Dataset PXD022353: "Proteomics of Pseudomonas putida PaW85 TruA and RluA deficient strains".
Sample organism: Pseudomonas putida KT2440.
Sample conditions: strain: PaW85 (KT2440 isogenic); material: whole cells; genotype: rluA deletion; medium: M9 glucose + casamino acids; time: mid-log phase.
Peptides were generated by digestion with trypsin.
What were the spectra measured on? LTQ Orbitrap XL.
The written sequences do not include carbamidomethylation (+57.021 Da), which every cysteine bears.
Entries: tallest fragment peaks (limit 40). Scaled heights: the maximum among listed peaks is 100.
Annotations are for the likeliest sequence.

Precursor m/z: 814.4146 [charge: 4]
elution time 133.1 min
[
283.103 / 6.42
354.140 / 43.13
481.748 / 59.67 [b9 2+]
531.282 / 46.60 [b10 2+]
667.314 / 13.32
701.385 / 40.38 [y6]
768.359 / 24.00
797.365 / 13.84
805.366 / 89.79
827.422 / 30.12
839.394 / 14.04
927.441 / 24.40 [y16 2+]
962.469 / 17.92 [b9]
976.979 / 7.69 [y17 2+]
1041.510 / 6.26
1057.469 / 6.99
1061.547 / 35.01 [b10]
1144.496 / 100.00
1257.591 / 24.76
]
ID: SLTAHHAMLVIQVTDVEKHNDDVPTIENK
Certainty: 0.60
Runners-up: another sequence or form (confidence 0.40)
Measured neutral mass: 3253.629 Da